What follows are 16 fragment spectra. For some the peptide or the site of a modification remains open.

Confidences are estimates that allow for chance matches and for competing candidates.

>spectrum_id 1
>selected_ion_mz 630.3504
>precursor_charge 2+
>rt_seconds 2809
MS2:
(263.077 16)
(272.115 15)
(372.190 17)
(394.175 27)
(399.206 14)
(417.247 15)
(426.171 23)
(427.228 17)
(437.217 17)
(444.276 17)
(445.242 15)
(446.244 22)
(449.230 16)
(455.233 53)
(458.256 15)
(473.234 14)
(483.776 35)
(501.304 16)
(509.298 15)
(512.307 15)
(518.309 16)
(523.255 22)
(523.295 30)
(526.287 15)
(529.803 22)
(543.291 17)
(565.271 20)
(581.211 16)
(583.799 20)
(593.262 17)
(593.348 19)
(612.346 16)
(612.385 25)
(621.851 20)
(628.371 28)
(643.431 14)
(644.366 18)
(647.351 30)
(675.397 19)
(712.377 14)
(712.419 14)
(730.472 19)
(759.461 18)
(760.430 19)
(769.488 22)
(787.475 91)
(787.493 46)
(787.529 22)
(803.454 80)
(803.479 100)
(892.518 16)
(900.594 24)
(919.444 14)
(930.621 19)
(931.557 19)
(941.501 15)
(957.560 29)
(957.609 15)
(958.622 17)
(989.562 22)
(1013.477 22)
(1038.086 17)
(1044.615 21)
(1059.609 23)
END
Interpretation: GTGSGLGSLLLER (prob. 45%)
Interpreted peaks:
y3	417.247
a6	445.242
b6-H2O	455.233
b6	473.234
y7	787.475
y9	957.560
y10	1044.615

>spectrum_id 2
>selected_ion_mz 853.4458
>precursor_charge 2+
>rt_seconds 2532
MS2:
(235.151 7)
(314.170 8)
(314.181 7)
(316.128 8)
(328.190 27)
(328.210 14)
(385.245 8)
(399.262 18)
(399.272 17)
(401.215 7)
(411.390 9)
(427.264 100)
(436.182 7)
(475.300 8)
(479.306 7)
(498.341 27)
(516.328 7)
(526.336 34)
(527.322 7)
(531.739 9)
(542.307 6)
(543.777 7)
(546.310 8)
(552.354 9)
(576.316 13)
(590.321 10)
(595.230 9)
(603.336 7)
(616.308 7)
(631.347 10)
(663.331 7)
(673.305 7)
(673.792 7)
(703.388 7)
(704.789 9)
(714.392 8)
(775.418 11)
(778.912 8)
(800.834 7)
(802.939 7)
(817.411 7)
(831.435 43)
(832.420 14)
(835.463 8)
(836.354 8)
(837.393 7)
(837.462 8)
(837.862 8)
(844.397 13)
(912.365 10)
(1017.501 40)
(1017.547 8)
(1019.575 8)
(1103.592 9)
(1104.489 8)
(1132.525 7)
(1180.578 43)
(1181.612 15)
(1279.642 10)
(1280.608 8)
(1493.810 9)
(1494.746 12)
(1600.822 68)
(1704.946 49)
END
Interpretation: VLDVVYNASNN(+0.98)ELVR (prob. 80%); alternatively VLDVVYN(+0.98)ASNNELVR (prob. 5%)
Interpreted peaks for the leading candidate:
b3	328.190
a4	399.262
b4	427.264
y4	516.328
b5	526.336
y5	631.347
y7	832.420
y9	1017.501
y10	1180.578
y11	1279.642

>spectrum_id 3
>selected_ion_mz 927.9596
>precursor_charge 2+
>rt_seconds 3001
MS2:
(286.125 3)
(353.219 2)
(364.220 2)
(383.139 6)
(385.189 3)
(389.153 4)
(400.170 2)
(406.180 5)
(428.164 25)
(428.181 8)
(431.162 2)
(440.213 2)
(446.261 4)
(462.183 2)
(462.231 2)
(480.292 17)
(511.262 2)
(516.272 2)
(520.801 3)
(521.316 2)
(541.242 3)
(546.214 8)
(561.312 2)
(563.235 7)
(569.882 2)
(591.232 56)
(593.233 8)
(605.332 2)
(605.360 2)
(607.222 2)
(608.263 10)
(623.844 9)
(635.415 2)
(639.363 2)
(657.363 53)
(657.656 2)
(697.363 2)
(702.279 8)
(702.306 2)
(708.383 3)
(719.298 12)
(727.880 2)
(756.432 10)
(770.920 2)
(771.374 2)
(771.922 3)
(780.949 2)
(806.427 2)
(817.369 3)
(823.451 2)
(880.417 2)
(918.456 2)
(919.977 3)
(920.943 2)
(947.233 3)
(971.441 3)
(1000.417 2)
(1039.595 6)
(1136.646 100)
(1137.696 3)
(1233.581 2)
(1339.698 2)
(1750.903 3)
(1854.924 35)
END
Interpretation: C(+39.99)GINYQPPSVVPGGDLAK (prob. 35%)
Interpreted peaks:
a3	286.125
internal VVPG	353.219
a4	400.170
b4	428.164
y4	446.261
a5	563.235
b5	591.232
y13-H2O^2	623.844
y7-H2O	639.363
y7	657.363
b6	719.298
y8	756.432
b9	1000.417
y11	1039.595
y12	1136.646
p	1854.924

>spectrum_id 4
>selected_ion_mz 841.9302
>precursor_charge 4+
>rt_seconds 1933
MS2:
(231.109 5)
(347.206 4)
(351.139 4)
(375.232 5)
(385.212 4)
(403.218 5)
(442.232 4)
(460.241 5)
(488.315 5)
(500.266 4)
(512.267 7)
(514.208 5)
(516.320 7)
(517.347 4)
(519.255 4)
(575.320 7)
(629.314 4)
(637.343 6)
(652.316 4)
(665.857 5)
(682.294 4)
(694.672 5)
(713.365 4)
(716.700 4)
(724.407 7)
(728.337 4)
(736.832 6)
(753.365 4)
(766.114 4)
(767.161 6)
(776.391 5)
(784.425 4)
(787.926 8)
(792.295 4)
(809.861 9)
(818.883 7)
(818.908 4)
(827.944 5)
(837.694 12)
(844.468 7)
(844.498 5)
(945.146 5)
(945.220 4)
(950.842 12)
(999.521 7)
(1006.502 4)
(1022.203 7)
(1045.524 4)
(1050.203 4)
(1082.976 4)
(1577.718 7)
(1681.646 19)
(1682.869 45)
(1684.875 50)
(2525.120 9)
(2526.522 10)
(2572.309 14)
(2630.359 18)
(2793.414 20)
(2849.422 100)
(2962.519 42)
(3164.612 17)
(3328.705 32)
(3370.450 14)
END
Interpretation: VTTTIGYGSPNKANSYSVH(+57.02)GAALGEKEVEATR (prob. 10%); alternatively VTTTIGYGSPNK(+57.02)ANSYSVHGAALGEKEVEATR (prob. 10%); alternatively (+57.02)-VTTTIGYGSPNKANSYSVHGAALGEKEVEATR (prob. 10%)
Interpreted peaks for the leading candidate:
y3	347.206
b4-H2O	385.212
b4	403.218
y5	575.320
y12^2	637.343
y13^2	665.857
b16-H2O^2	818.908
p^2	1682.869
y24	2572.309
y27	2849.422
y28	2962.519
y30	3164.612

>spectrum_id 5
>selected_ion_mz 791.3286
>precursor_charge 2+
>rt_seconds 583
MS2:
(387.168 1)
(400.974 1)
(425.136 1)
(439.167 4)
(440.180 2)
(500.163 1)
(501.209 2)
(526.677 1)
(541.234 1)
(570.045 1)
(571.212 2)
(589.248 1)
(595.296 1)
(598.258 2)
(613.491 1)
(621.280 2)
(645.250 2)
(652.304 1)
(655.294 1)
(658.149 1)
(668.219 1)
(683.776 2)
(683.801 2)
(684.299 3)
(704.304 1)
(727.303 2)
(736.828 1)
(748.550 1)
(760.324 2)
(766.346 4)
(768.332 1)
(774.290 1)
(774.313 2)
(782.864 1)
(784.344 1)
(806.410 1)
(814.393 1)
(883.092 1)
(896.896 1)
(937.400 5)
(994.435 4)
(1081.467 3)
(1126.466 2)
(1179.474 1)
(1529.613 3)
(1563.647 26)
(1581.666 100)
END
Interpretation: QSGGGNSGGGGGGGRPC(+57.02)Y (prob. 90%)
PTMs: carbamidomethylation on C17; Molecular formula: C60H92N24O25S
Interpreted peaks:
b5	387.168
y3	439.167
b6	501.209
y12^2	541.234
b7-NH3	571.212
y13-H2O^2	589.248
y13^2	598.258
b8	645.250
y5	652.304
y16^2	683.776
y17^2	727.303
y7	766.346
y10	937.400
y11	994.435
y12	1081.467
b15-NH3	1126.466
p	1581.666

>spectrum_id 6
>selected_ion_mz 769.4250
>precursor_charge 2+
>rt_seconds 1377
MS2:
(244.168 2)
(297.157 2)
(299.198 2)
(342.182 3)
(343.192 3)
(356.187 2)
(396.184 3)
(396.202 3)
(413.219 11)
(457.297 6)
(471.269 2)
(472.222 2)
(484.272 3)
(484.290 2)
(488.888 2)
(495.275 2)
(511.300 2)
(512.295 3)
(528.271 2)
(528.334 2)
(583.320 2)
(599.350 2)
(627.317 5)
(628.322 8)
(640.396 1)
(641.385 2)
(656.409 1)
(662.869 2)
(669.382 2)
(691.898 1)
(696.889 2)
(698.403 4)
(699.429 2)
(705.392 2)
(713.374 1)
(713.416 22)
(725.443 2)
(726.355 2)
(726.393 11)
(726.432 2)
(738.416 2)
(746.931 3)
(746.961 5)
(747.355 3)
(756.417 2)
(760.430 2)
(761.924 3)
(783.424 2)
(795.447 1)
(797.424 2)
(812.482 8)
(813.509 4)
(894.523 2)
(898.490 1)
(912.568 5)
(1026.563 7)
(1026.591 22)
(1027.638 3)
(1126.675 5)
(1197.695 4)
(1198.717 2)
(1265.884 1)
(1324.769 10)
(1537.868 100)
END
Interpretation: (+57.02)-VGQAVDVVGQAGRPK (prob. 75%)
Interpreted peaks:
y2	244.168
b3	342.182
b4	413.219
y4	457.297
a5	484.290
y5-NH3	511.300
b5	512.295
y5	528.334
b6	627.317
y13^2	662.869
y7	713.416
b7	726.393
p-H2O^2	760.430
y8-NH3	795.447
y8	812.482
y9-NH3	894.523
y10	1026.591
p	1537.868

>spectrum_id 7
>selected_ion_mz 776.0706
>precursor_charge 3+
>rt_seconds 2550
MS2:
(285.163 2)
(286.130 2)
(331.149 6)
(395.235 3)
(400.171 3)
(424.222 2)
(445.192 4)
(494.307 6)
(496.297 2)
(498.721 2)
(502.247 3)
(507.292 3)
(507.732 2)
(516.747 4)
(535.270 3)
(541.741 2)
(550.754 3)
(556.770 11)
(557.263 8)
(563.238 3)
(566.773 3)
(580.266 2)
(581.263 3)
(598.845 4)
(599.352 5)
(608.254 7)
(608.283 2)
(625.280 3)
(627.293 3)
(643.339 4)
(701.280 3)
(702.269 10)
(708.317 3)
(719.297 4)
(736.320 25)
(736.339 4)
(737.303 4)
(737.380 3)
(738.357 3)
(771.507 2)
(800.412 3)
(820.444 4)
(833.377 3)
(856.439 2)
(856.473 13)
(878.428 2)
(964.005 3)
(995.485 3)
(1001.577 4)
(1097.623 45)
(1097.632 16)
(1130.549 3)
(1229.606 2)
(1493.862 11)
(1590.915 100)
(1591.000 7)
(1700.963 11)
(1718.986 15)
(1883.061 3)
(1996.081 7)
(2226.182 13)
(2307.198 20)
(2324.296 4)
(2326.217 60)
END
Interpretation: C(+57.02)GINYQPPTVVPGGDLAK(+57.02)VQR (prob. 35%)
Interpreted peaks:
b3	331.149
internal PPTV	395.235
internal QPPT	424.222
b4	445.192
internal PPTVV	494.307
a5	580.266
y11^2	598.845
y11^2 13C	599.352
b5	608.254
a6	708.317
b6-NH3	719.297
b6	736.320
y6	771.507
b7	833.377
y10	1097.623
b10	1130.549
b11	1229.606
y14	1493.862
y15	1590.915
y16-H2O	1700.963
y16	1718.986
y18	1996.081
p	2326.217

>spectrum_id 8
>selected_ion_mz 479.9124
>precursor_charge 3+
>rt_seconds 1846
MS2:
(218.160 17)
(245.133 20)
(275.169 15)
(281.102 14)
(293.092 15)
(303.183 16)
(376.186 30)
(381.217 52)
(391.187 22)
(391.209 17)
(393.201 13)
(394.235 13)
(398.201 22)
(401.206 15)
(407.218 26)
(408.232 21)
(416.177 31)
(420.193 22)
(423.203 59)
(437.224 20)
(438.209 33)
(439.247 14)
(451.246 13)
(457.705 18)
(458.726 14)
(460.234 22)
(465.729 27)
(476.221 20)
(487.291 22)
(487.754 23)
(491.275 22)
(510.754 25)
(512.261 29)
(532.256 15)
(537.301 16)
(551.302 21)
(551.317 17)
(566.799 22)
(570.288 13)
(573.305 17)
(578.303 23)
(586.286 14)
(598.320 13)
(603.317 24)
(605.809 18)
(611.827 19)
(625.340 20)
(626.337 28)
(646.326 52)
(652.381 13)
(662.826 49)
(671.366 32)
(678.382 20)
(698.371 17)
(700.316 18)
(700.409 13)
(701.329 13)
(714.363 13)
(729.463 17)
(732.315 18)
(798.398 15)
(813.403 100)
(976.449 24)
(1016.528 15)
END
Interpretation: IDH(+57.02)KFDLMYAK (prob. 30%); alternatively (+57.02)-IDHKFDLMYAK (prob. 25%); alternatively ID(+57.02)HKFDLMYAK (prob. 10%); alternatively IDHK(+57.02)FDLMYAK (prob. 5%)
Interpreted peaks for the leading candidate:
y3	381.217
b6-H2O^2	398.201
b3	423.203
y4	512.261
b4	551.302
y5	625.340
b10^2	646.326
y10^2	662.826
b5	698.371
b6	813.403

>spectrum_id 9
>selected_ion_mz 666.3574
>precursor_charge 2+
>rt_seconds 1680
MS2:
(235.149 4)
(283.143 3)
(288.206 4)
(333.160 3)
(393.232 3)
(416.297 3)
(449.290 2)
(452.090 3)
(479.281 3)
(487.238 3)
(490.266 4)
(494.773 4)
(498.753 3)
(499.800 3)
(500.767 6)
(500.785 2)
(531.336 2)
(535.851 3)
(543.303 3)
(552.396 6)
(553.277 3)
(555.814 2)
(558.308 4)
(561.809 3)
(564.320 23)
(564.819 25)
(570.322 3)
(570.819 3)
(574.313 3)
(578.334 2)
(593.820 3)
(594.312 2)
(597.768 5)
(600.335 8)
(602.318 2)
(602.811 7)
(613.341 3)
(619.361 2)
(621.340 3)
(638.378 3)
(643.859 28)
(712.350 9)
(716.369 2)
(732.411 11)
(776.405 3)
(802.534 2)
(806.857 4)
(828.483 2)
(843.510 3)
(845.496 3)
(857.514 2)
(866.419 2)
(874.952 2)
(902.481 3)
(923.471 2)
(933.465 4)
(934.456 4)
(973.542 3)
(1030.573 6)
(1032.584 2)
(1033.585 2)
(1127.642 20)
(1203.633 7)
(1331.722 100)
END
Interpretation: (+57.02)-FPGQLNSDLRK (prob. 40%)
Interpreted peaks:
y3	416.297
b4	487.238
y4	531.336
y10-NH3^2	555.814
y10^2	564.320
y10^2 13C	564.819
y6	732.411
y7-NH3	828.483
y7	845.496
y8	973.542
y9	1030.573
y10	1127.642
p	1331.722

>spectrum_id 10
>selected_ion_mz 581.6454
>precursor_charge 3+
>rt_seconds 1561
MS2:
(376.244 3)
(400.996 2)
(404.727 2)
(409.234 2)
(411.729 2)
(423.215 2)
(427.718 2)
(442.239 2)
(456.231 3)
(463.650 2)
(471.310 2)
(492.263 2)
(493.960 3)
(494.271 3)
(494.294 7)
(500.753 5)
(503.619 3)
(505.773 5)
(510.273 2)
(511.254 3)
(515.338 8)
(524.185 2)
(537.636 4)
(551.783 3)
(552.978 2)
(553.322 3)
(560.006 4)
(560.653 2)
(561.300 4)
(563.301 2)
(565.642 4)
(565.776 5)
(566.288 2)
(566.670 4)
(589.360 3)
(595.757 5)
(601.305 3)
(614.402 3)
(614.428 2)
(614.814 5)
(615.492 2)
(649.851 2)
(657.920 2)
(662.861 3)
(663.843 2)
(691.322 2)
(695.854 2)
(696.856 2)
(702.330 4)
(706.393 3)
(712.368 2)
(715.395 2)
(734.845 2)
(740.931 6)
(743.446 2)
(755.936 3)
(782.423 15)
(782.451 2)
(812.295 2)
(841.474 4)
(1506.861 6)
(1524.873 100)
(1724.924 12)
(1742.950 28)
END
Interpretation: SMPIRK(+57.02)DDEVQIVR (prob. 20%); alternatively SMPIRKD(+57.02)DEVQIVR (prob. 5%); alternatively SMPIRKDD(+57.02)EVQIVR (prob. 5%)
Interpreted peaks for the leading candidate:
b8^2	500.753
y4	515.338
y5	614.402
b10^2	614.814
y6	743.446
internal PIRK(+57.02)DD	782.423
y12-H2O	1506.861
y12	1524.873
p	1742.950

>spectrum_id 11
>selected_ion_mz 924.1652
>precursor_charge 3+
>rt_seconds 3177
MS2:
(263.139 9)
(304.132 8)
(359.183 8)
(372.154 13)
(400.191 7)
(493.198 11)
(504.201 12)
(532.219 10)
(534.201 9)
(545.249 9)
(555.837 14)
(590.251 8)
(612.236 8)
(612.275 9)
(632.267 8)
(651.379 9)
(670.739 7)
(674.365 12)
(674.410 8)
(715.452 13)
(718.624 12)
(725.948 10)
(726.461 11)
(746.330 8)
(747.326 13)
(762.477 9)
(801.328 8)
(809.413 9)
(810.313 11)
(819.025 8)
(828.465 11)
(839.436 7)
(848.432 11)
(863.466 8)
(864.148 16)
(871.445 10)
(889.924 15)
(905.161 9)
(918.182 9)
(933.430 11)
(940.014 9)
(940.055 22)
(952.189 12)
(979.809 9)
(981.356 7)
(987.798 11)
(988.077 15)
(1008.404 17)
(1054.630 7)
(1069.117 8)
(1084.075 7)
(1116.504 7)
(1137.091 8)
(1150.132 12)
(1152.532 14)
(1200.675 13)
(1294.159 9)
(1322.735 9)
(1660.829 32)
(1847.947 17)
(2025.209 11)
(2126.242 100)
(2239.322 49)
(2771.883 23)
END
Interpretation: (+57.02)-AGGEC(+57.02)LTFDQLALRAPLGQNTVLLR (prob. 30%); alternatively AGGE(+57.02)C(+57.02)LTFDQLALRAPLGQNTVLLR (prob. 5%)
Interpreted peaks for the leading candidate:
b4	372.154
y10^2	555.837
y6	715.452
y13^2	725.948
b7	746.330
p-H2O^3	918.182
b9	1008.404
y19-H2O^2	1054.630
b15	1660.829
y18	2025.209
y19	2126.242
y20	2239.322

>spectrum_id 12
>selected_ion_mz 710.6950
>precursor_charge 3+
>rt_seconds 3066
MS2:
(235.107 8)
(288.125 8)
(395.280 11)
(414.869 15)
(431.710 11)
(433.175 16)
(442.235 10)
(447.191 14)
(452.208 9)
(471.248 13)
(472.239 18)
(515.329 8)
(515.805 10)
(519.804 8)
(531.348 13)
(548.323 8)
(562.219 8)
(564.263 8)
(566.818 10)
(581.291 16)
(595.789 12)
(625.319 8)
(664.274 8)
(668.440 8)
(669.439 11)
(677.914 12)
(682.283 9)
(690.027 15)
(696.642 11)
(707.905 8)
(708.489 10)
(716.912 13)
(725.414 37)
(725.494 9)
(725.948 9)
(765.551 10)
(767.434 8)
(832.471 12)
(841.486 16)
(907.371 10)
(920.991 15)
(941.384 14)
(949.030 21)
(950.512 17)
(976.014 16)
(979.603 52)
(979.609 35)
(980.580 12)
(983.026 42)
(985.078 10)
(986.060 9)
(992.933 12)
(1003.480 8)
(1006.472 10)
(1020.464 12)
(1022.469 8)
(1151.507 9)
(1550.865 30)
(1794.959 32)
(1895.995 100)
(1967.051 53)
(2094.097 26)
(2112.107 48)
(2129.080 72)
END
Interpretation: YATDETPELMPLTHVLATK (prob. 99%)
PTMs: none; Molecular formula: C95H152N22O31S
Interpreted peaks:
b2	235.107
b4-H2O	433.175
y5	531.348
internal PLTHV	548.323
b5-H2O	562.219
y13-NH3^2	716.912
y13^2	725.414
y14-NH3^2	767.434
b8	907.371
y9	979.603
b9	1020.464
b10	1151.507
y14	1550.865
y16	1794.959
y17	1895.995
y18	1967.051

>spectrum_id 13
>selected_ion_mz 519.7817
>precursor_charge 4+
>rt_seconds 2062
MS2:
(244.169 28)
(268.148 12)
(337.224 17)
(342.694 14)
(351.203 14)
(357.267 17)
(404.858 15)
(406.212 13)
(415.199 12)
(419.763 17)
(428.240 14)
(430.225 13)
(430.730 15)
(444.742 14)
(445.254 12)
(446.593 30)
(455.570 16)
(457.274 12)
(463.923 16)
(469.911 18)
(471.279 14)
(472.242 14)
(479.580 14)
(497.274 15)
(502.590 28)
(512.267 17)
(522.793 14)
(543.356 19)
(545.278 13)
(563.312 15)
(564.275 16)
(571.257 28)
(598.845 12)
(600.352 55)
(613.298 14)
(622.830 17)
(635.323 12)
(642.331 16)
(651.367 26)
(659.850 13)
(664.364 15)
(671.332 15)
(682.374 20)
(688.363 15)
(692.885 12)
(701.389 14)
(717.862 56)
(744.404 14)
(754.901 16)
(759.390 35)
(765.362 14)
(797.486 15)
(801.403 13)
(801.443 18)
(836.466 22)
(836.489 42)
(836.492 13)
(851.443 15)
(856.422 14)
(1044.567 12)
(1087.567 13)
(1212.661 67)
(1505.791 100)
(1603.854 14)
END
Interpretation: VRTDKTYPAGVMDVVSIPK (prob. 75%)
Interpreted peaks:
y2	244.169
b6-NH3^2	342.694
b6^2	351.203
y16^4	430.730
y8^2	444.742
b4	472.242
y10^2	522.793
y5	543.356
b10^2	545.278
b5	600.352
y13^2	688.363
b6	701.389
b13^2	717.862
b16-H2O^2	851.443
y10	1044.567
y12	1212.661

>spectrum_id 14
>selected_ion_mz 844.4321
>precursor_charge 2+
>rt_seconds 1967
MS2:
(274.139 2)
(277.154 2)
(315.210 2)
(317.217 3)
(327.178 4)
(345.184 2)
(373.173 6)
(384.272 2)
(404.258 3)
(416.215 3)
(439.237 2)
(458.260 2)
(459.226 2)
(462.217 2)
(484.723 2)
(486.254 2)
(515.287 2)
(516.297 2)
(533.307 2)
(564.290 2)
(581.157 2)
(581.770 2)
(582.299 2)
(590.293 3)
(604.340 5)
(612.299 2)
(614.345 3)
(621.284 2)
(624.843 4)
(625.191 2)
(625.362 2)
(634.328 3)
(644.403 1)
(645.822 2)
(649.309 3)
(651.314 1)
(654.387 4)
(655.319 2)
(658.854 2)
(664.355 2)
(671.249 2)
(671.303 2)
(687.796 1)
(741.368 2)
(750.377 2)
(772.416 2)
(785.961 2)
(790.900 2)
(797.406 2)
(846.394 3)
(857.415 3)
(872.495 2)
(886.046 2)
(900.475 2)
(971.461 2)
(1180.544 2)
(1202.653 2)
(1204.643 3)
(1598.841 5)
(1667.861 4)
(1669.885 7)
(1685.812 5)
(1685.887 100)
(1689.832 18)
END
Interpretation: ESGVINEQNLAESKVA (prob. 45%); alternatively ESGVINEQNIAESKVA (prob. 45%)
Interpreted peaks for the leading candidate:
y3	317.217
a4	345.184
b4	373.173
y4	404.258
b5	486.254
y5-H2O	515.287
y5	533.307
b6-H2O	582.299
y6	604.340
b14-H2O^2	741.368
b14^2	750.377
b15-H2O^2	790.900
b8	857.415
b9	971.461
b15	1598.841

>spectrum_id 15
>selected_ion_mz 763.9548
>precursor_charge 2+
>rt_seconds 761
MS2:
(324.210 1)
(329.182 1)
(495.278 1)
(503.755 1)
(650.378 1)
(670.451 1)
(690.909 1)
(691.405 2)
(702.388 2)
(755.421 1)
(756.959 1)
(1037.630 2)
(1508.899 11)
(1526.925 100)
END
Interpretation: KVNTLIRPDGTK(+57.02)K (prob. 25%); alternatively KVNTLIRPD(+57.02)GTKK (prob. 10%)
Interpreted peaks for the leading candidate:
y11^2	650.378
b12^2	690.909
y12-NH3^2	691.405
y6	702.388
b9	1037.630

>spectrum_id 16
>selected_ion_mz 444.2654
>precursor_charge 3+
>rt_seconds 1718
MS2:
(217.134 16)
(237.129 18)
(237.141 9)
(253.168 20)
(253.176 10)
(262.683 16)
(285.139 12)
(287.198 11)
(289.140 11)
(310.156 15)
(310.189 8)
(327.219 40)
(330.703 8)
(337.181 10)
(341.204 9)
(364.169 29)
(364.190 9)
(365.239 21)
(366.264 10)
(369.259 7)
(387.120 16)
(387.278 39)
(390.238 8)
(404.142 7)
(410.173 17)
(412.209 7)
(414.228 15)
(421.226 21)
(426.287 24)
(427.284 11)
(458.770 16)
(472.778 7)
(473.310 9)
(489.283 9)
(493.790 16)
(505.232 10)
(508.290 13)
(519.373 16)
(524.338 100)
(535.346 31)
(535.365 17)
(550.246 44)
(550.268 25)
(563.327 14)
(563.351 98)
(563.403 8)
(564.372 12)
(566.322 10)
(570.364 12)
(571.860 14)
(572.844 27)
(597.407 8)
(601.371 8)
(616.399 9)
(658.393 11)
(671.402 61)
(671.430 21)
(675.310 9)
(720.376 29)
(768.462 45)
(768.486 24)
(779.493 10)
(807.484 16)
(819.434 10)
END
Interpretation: (+57.02)-IRVHPFHVLR (prob. 70%)
Interpreted peaks:
b2-NH3	310.189
b2	327.219
b5^2	330.703
y3	387.278
b3	426.287
b7^2	472.778
y4	524.338
b4	563.351
y5	671.402
y6	768.462
b6	807.484

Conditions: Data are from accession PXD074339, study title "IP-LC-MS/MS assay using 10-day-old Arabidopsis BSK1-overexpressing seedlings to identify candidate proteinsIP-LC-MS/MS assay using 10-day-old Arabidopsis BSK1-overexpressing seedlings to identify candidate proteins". The sample was taken from Arabidopsis thaliana. Experimental condition: material: seedlings; time: 10 days; extract: anti-GFP immunoprecipitation. Peptides were generated by digestion with trypsin. Peptides were fragmented with CID and the spectra were recorded on timsTOF Pro.